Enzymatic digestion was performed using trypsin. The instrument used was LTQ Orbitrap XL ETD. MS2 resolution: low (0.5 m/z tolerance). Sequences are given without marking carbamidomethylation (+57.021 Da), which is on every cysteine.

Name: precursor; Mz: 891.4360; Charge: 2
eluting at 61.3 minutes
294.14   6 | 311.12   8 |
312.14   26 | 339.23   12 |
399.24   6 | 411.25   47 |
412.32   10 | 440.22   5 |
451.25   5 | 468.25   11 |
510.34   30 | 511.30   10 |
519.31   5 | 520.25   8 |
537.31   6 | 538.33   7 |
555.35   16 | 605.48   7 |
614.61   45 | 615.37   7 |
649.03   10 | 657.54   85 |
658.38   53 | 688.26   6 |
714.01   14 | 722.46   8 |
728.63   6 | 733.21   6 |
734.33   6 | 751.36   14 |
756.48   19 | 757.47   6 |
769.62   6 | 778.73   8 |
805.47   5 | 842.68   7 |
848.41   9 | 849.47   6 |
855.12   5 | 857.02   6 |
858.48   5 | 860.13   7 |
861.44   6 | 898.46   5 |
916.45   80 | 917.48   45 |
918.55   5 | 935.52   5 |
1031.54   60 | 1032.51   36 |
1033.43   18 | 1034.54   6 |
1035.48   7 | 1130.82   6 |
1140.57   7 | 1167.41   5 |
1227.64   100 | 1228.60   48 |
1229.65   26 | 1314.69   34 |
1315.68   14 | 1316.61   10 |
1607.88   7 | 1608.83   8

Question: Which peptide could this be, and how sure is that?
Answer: (-17.03)-QNLESPVDCVFVVHR
Confidence: firm

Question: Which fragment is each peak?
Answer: 312.14 [y2] | 411.25 [y3] | 510.34 [y4] | 657.54 [y5] | 756.48 [y6] | 916.45 [y7] | 1031.54 [y8] | 1227.64 [y10] | 614.61 [y10++] | 1314.69 [y11] | 722.46 [y12++] | 339.23 [b3] | 468.25 [b4] | 555.35 [b5] | 751.36 [b7] | 1607.88 [b14] | 294.14 [y2-H2O] | 898.46 [y7-H2O] | 605.48 [y10-H2O++] | 649.03 [y11-H2O++] | 451.25 [b4-NH3] | 537.31 [b5-H2O] | 538.33 [b5-NH3] | 734.33 [b7-NH3] | 848.41 [b8-H2O] | 311.12 [a3] | 440.22 [a4] | 412.32 [y3 iso1] | 511.30 [y4 iso1] | 757.47 [y6 iso1] | 917.48 [y7 iso1] | 1032.51 [y8 iso1] | 1228.60 [y10 iso1] | 1315.68 [y11 iso1] | 1608.83 [b14 iso1]

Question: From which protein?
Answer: C2 domain-containing protein (TCDM_06709, V5BG00), residues 270 to 284.

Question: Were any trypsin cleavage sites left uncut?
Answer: Count: 0.